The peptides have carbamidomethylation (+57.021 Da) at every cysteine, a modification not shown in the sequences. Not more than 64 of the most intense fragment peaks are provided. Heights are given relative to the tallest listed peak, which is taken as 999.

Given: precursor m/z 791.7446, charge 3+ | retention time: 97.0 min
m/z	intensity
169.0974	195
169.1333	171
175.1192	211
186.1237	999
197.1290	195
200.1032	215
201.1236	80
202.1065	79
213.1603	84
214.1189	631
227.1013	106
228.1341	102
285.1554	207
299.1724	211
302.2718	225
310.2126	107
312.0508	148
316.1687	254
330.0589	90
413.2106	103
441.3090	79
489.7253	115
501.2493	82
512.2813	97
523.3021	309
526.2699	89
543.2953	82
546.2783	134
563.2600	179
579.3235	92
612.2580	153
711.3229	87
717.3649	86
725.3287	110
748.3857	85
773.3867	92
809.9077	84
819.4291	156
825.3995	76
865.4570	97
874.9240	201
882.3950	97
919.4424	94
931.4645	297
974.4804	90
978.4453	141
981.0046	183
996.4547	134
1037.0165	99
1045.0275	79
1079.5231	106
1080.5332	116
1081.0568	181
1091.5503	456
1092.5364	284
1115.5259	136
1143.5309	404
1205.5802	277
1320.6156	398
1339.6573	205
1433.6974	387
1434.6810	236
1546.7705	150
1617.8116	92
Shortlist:
* NVAQVLMAIIDNPENLDYRGK 0.99
Mods: none
Calculated monoisotopic mass: 2372.2158 Da
Backbone bonds with an ion: 13 of 20
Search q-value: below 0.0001
Protein: NADH dehydrogenase (Ubiquinone) (NDA, D7FUY2)
Position in protein: 244-264
Organism: Ectocarpus siliculosus
Ions assigned:
  523.30 y4
  865.46 y7
  1091.55 y9
  546.28 y9^2
  1205.58 y10
  1320.62 y11
  1433.70 y12
  717.36 y12^2
  1546.77 y13
  1617.81 y14
  874.92 y15^2
  931.46 y16^2
  981.00 y17^2
  1045.03 y18^2
  214.12 b2
  285.16 b3
  413.21 b4
  512.28 b5
  186.12 a2
  200.10 int(AQ)
  213.16 int(VL)
  227.10 int(PE)
  228.13 int(QV)
  299.17 int(VAQ)
  316.17 int(LMA)

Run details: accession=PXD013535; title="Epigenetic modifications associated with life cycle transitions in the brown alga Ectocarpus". Organism(s): Ectocarpus siliculosus. Sample details: strain: Ec32; material: histones from isolated nuclei; extract: acid-extracted histones, SDS-PAGE gel band, protease digest. The enzyme used for digestion was trypsin. Instrument: Q Exactive HF-X, HCD.